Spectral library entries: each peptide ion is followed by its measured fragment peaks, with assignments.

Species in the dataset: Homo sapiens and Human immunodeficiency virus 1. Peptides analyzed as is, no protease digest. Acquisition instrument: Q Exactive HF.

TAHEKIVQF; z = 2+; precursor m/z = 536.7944
84.045 (Intensität 15) imm. E-18
84.081 (Intensität 79) imm. K-17
86.097 (Intensität 83) imm. L/I
101.071 (Intensität 11) imm. Q
102.055 (Intensität 6) imm. E
104.071 (Intensität 14)
110.071 (Intensität 55) imm. H
115.087 (Intensität 5)
120.081 (Intensität 54) imm. F
122.081 (Intensität 11)
129.102 (Intensität 100)
136.076 (Intensität 46)
145.097 (Intensität 16) a2
156.077 (Intensität 33)
165.054 (Intensität 6)
166.086 (Intensität 46) y1
173.092 (Intensität 10) b2
182.081 (Intensität 13)
185.092 (Intensität 6)
200.139 (Intensität 7) int VQ-28
213.713 (Intensität 7)
228.135 (Intensität 13) int VQ
232.157 (Intensität 5)
267.109 (Intensität 6) int HE
267.134 (Intensität 18)
276.134 (Intensität 30) y2-18
277.118 (Intensität 28) y2-17
294.145 (Intensität 12) y2
310.151 (Intensität 15) b3
328.120 (Intensität 5)
350.171 (Intensität 6)
439.194 (Intensität 9) b4
461.218 (Intensität 6)
465.323 (Intensität 10)
495.232 (Intensität 12)
567.289 (Intensität 7) b5
568.358 (Intensität 11)
579.361 (Intensität 6)
607.355 (Intensität 8)
619.320 (Intensität 12)
634.392 (Intensität 6) y5
662.362 (Intensität 15) b6-18
678.320 (Intensität 17)
680.372 (Intensität 16) b6
751.446 (Intensität 14) a7
753.425 (Intensität 6)
763.409 (Intensität 17)
763.436 (Intensität 10) y6
768.464 (Intensität 29)
779.441 (Intensität 22) b7
791.404 (Intensität 30)
862.477 (Intensität 11)
883.466 (Intensität 19) y7-17
890.469 (Intensität 6) b8-17
900.493 (Intensität 86) y7
907.500 (Intensität 11) b8
917.500 (Intensität 11)
925.507 (Intensität 11)
971.530 (Intensität 8) y8
1026.569 (Intensität 5)
1053.602 (Intensität 7)
1054.550 (Intensität 8)
1071.635 (Intensität 29)
1072.574 (Intensität 77) p
Certainty: confident

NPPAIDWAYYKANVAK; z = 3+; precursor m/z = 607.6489
129.102 (Intensität 21) y1-18
130.065 (Intensität 70)
132.102 (Intensität 5)
136.076 (Intensität 54) imm. Y
159.092 (Intensität 52) imm. W
165.055 (Intensität 17)
166.086 (Intensität 8)
169.097 (Intensität 8)
182.081 (Intensität 48)
184.108 (Intensität 12) a2
187.086 (Intensität 9)
212.103 (Intensität 4) b2
237.123 (Intensität 6)
243.134 (Intensität 9)
249.160 (Intensität 29)
263.154 (Intensität 4)
265.118 (Intensität 10)
277.118 (Intensität 5)
277.155 (Intensität 7)
283.129 (Intensität 65)
288.134 (Intensität 13)
293.113 (Intensität 5)
334.139 (Intensität 5)
397.208 (Intensität 6) int PAID
437.291 (Intensität 6)
469.208 (Intensität 5)
502.298 (Intensität 5) y5
612.267 (Intensität 14)
630.393 (Intensität 6) y6
646.330 (Intensität 16)
680.285 (Intensität 6)
717.404 (Intensität 40)
740.359 (Intensität 5)
745.398 (Intensität 79)
767.317 (Intensität 9)
773.382 (Intensität 7)
793.456 (Intensität 12) y7
841.408 (Intensität 7)
846.446 (Intensität 8)
885.457 (Intensität 12)
903.480 (Intensität 50)
919.471 (Intensität 5)
931.477 (Intensität 100)
938.461 (Intensität 75)
953.394 (Intensität 14)
956.520 (Intensität 12) y8
967.462 (Intensität 5)
987.510 (Intensität 5)
988.496 (Intensität 10)
1004.531 (Intensität 8)
1014.515 (Intensität 11)
1027.557 (Intensität 9) y9
1032.526 (Intensität 40)
1048.516 (Intensität 6)
1066.531 (Intensität 34)
1082.439 (Intensität 6)
1195.589 (Intensität 6)
1213.636 (Intensität 5) y10
1328.663 (Intensität 11) y11
1441.741 (Intensität 11) y12
1512.782 (Intensität 11) y13
1609.836 (Intensität 42) y14
1706.888 (Intensität 11) y15
1786.879 (Intensität 21)
Certainty: confident

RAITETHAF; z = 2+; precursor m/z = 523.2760
74.060 (Intensität 3) imm. T
84.044 (Intensität 3) imm. E-18
84.081 (Intensität 14)
86.097 (Intensität 17) imm. L/I
91.054 (Intensität 3)
102.055 (Intensität 3) imm. E
104.071 (Intensität 3)
110.071 (Intensität 90) imm. H
119.049 (Intensität 3)
120.081 (Intensität 6) imm. F
129.102 (Intensität 20)
136.076 (Intensität 41)
156.077 (Intensität 5)
157.108 (Intensität 2)
166.086 (Intensität 9) y1
171.113 (Intensität 2)
173.103 (Intensität 4)
173.129 (Intensität 15)
178.086 (Intensität 5)
183.113 (Intensität 4)
185.092 (Intensität 2)
199.108 (Intensität 6)
201.124 (Intensität 7)
209.103 (Intensität 6) int HA
211.119 (Intensität 3) b2-17
223.108 (Intensität 8)
227.103 (Intensität 5)
229.119 (Intensität 2)
237.123 (Intensität 9) y2
239.114 (Intensität 5) int TH
251.103 (Intensität 4)
310.151 (Intensität 3) int THA
341.145 (Intensität 3)
374.182 (Intensität 6) y3
382.214 (Intensität 5)
431.730 (Intensität 2) b8-18^2
475.230 (Intensität 4) y4
543.325 (Intensität 2) a5
571.320 (Intensität 17) b5
597.305 (Intensität 3)
597.638 (Intensität 2)
628.341 (Intensität 6)
635.318 (Intensität 2)
635.652 (Intensität 2)
644.372 (Intensität 4) a6
654.357 (Intensität 13) b6-18
672.367 (Intensität 45) b6
710.683 (Intensität 3)
711.017 (Intensität 2)
737.405 (Intensität 5)
765.399 (Intensität 12)
781.431 (Intensität 52) a7
791.415 (Intensität 23) b7-18
809.426 (Intensität 100) b7
836.438 (Intensität 2)
852.468 (Intensität 8) a8
880.463 (Intensität 41) b8
898.474 (Intensität 15)
983.506 (Intensität 3)
1027.531 (Intensität 3)
1045.542 (Intensität 85) p
1463.701 (Intensität 6)
1591.795 (Intensität 3)
1789.896 (Intensität 5)
Certainty: confident

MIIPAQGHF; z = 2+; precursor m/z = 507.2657
72.081 (Intensität 8)
74.060 (Intensität 12)
84.044 (Intensität 7) imm. Q-17
84.081 (Intensität 9)
86.096 (Intensität 51) imm. L/I
87.055 (Intensität 1)
101.071 (Intensität 3) imm. Q
104.053 (Intensität 9) imm. M
110.071 (Intensität 8) imm. H
120.081 (Intensität 10) imm. F
129.102 (Intensität 8)
136.076 (Intensität 2)
166.086 (Intensität 9) y1
169.097 (Intensität 2) int PA
172.115 (Intensität 14)
182.081 (Intensität 2)
183.149 (Intensität 1)
185.165 (Intensität 2)
187.144 (Intensität 1)
195.088 (Intensität 4) int GH
199.181 (Intensität 1)
215.139 (Intensität 2)
216.098 (Intensität 2)
217.137 (Intensität 100) a2
239.114 (Intensität 1)
245.132 (Intensität 75) b2
253.118 (Intensität 3)
285.135 (Intensität 5) y2-18
297.156 (Intensität 3) int PAQ
302.085 (Intensität 1)
303.145 (Intensität 11) y2
313.195 (Intensität 1)
319.111 (Intensität 2)
323.146 (Intensität 1) int QGH
354.178 (Intensität 2) int PAQG
358.216 (Intensität 4) b3
360.167 (Intensität 9) y3
398.219 (Intensität 1)
409.219 (Intensität 1)
410.120 (Intensität 2)
427.230 (Intensität 1)
451.230 (Intensität 2)
463.241 (Intensität 7)
470.215 (Intensität 2) y4-18
471.199 (Intensität 3) y4-17
481.256 (Intensität 1)
488.226 (Intensität 6) y4
491.236 (Intensität 16) int PAQGH
493.247 (Intensität 1)
499.267 (Intensität 1)
501.286 (Intensität 1)
509.247 (Intensität 4)
556.289 (Intensität 1)
559.263 (Intensität 9) y5
574.299 (Intensität 1)
576.326 (Intensität 1)
604.320 (Intensität 2)
638.305 (Intensität 5)
648.321 (Intensität 1)
656.315 (Intensität 82) y6
769.399 (Intensität 16) y7
955.605 (Intensität 1)
1102.672 (Intensität 2)
1173.710 (Intensität 2)
Certainty: confident

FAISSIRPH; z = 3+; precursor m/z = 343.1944
72.080 (Intensität 3)
79.021 (Intensität 1)
86.097 (Intensität 47) imm. L/I
104.071 (Intensität 4)
110.071 (Intensität 3) imm. H
120.081 (Intensität 100) imm. F
122.081 (Intensität 2)
123.117 (Intensität 3)
129.102 (Intensität 3)
143.094 (Intensität 1)
155.019 (Intensität 2)
156.077 (Intensität 3) y1
157.134 (Intensität 30) int AI-28
169.949 (Intensität 6)
170.949 (Intensität 1)
173.129 (Intensität 5) int IS-28
183.149 (Intensität 2)
185.128 (Intensität 8) int AI
187.960 (Intensität 23)
188.960 (Intensität 3)
190.125 (Intensität 3)
191.118 (Intensität 18) a2
191.951 (Intensität 2)
201.123 (Intensität 4) int IS
202.107 (Intensität 2)
205.101 (Intensität 1)
212.103 (Intensität 1)
219.113 (Intensität 6) b2
235.119 (Intensität 2) y2-18
249.959 (Intensität 1)
253.129 (Intensität 3) y2
264.939 (Intensität 8)
265.932 (Intensität 3)
270.145 (Intensität 1)
272.160 (Intensität 1) int AIS
281.946 (Intensität 7)
283.942 (Intensität 3)
293.145 (Intensität 1)
298.115 (Intensität 2)
378.904 (Intensität 18)
380.902 (Intensität 3)
409.231 (Intensität 3) y3
444.256 (Intensität 3) int SSIR
472.287 (Intensität 1)
485.285 (Intensität 2)
522.315 (Intensität 5) y4
526.864 (Intensität 10)
559.319 (Intensität 4)
564.891 (Intensität 9)
609.346 (Intensität 18) y5
678.366 (Intensität 2) y6-18
696.378 (Intensität 56) y6
809.462 (Intensität 4) y7
Certainty: confident

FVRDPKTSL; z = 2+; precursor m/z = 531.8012
74.060 (Intensität 6) imm. T
84.045 (Intensität 8)
84.081 (Intensität 47) imm. K-17
86.097 (Intensität 40) imm. L/I
101.071 (Intensität 4)
102.055 (Intensität 5)
104.071 (Intensität 5)
110.071 (Intensität 15)
120.081 (Intensität 18) imm. F
122.081 (Intensität 3)
129.102 (Intensität 51)
132.102 (Intensität 14) y1
136.076 (Intensität 11)
156.077 (Intensität 6)
173.129 (Intensität 4)
182.081 (Intensität 3)
184.073 (Intensität 3)
189.087 (Intensität 14) int TS
197.128 (Intensität 3)
214.076 (Intensität 3)
219.134 (Intensität 19) y2
219.149 (Intensität 7) a2
226.155 (Intensität 18) int PK
229.166 (Intensität 3)
235.119 (Intensität 11)
240.134 (Intensität 3)
243.134 (Intensität 6)
247.144 (Intensität 3) b2
253.129 (Intensität 16)
258.145 (Intensität 2)
320.182 (Intensität 5) y3
327.203 (Intensität 6) int PKT
403.245 (Intensität 3) b3
413.732 (Intensität 3) b7-18^2
414.235 (Intensität 4) int PKTS
432.245 (Intensität 3)
446.288 (Intensität 4)
446.772 (Intensität 3)
513.257 (Intensität 3)
517.256 (Intensität 4)
518.272 (Intensität 100) b4
527.319 (Intensität 5) y5-18
545.329 (Intensität 34) y5
621.665 (Intensität 2)
632.351 (Intensität 7)
665.009 (Intensität 3)
743.419 (Intensität 36) b6
746.430 (Intensität 5)
782.432 (Intensität 13)
808.446 (Intensität 9)
810.429 (Intensität 10)
844.467 (Intensität 24) b7
913.486 (Intensität 6) b8-18
931.499 (Intensität 10) b8
949.510 (Intensität 7)
1016.588 (Intensität 3)
1044.540 (Intensität 3)
1044.584 (Intensität 7)
1062.594 (Intensität 78) p
1122.572 (Intensität 9)
1153.539 (Intensität 3)
1195.575 (Intensität 3)
1294.603 (Intensität 5)
1422.697 (Intensität 4)
Certainty: confident